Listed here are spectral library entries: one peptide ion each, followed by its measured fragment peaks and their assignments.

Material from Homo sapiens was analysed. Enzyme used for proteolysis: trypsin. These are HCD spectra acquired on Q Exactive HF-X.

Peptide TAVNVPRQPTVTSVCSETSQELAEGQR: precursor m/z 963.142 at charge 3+
214.118:19 = int(VN)
216.098:9 = int(SQ)
227.138:14
272.161:17 = b3
288.182:26
336.164:18
360.198:88 = y3
368.191:10 = b4-H2O
386.203:50 = b4
457.276:18 = a5
468.245:25 = b5-NH3
485.272:57 = b5
489.240:67 = y4
560.279:100 = y5
573.323:12 = b11-H2O²⁺
582.327:14 = b6
632.852:10 = b12²⁺
658.375:21
658.858:19
667.364:32 = b13-H2O²⁺
673.363:61 = y6
716.897:10 = b14-H2O²⁺
717.395:12 = b14-NH3²⁺
762.423:11
777.403:10 = b15²⁺
777.903:11 = b15²⁺ 13C
780.431:15
802.403:56 = y7
831.440:16
849.449:16 = b8-NH3
866.484:27 = b8
867.476:16
913.440:9 = y8-NH3
930.458:45 = y8
948.511:12
1000.473:10 = y9-NH3
1017.498:75 = y9
1064.571:15 = b10
1069.535:13
1100.528:10 = y10-H2O
1108.022:10 = b21²⁺
1118.542:79 = y10
1163.650:37 = b11
1193.568:19 = y22-NH3²⁺
1202.084:43 = y22²⁺
1203.561:13
1247.582:22 = y11
1264.706:20 = b12
1265.686:13
1281.655:14
1282.664:37
1283.642:12
1308.622:17 = y24²⁺
1316.597:9 = y12-H2O
1333.706:10 = b13-H2O
1334.614:41 = y12
1351.717:14 = b13
1419.598:12 = y13-H2O
1420.593:15 = y13-NH3
1437.622:79 = y13
1450.781:19 = b14
1536.677:13 = y14
1553.779:13
1769.872:10 = b17
Estimated probability: 99%

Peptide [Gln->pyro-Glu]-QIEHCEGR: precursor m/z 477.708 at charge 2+
70.066:44
72.082:27
74.061:16
84.045:23 = a1
84.081:69
86.097:43 = L/I immonium
87.056:12
101.071:10 = Q immonium
101.108:8
102.055:37 = E immonium
107.049:8
110.072:37 = H immonium
112.087:11 = R-NH3 immonium
120.081:22
129.066:6
129.102:100
130.050:6
130.086:31
136.076:65
144.081:6
147.076:6
147.113:62
157.097:27
157.109:16 = y1-H2O
175.119:15 = y1
185.092:13
186.123:10
197.128:16 = a2
200.139:12
204.134:22
207.112:7 = b2-H2O
218.149:18
221.126:7
232.140:15 = y2
261.156:15
286.151:8
301.129:37 = y5²⁺
318.177:16
356.646:9 = y6-H2O²⁺
357.187:12
381.214:17
386.214:6
413.252:18
434.741:7
447.774:9
463.230:7 = a4
464.191:26 = y4
468.294:13
468.704:7 = precursor-H2O²⁺
468.787:19
486.229:10
488.278:6
491.225:7 = b4
523.333:6
544.273:7
601.251:11 = y5
608.428:7
636.419:8
693.435:6
734.344:7
750.463:11
771.424:16
797.489:8
807.486:12
Estimated probability: 99%